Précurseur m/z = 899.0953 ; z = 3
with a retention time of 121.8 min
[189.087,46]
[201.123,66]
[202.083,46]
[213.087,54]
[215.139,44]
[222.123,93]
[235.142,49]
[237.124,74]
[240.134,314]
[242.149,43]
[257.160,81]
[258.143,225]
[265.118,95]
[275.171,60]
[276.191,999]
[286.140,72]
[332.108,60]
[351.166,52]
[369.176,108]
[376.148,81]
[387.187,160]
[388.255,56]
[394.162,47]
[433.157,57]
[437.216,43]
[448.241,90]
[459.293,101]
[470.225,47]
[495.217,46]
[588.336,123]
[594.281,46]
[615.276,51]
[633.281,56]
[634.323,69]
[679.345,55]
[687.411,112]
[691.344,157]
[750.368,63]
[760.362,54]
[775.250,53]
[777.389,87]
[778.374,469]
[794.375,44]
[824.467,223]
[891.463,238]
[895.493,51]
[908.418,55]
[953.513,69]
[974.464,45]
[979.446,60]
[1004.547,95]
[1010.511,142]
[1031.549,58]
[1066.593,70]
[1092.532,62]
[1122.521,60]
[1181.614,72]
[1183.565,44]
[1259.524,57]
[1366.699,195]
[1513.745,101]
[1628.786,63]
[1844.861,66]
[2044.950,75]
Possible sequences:
- EKETYVTSEDFGQDLEHVEALQK (prob. 99%)
Monoisotopic mass: 2694.2661 Da
Bond coverage: 17 of 22
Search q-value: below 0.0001
From protein: Spectrin alpha chain (A0A5K4F8H0)
Position in protein: 169-191
Peaks accounted for:
275.171,y(2) +QK
388.255,y(3) +L
459.293,y(4) +A
588.336,y(5) +E
687.411,y(6) +V
824.467,y(7) +H
953.513,y(8) +E
1066.593,y(9) +L
1181.614,y(10) +D
1366.699,y(12) +GQ
1513.745,y(13) +F
1628.786,y(14) +D
1844.861,y(16) +SE
2044.950,y(18) +VT
258.143,b(2) +EK
387.187,b(3) +E
750.368,b(6) +TYV
257.160,y(2)-18
240.134,b(2)-18
369.176,b(3)-18
470.225,b(4)-18
633.281,b(5)-18
332.108,internal-SED
376.148,internal-ETY-18
394.162,internal-ETY
433.157,internal-TSED
437.216,internal-HVEA
495.217,internal-DLEH

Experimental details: The biological material was derived from Schistosoma mansoni. Experimental condition: material: male posterior third (back end); time: adult, 45 days after mouse infection; sex: male. Enzyme: trypsin.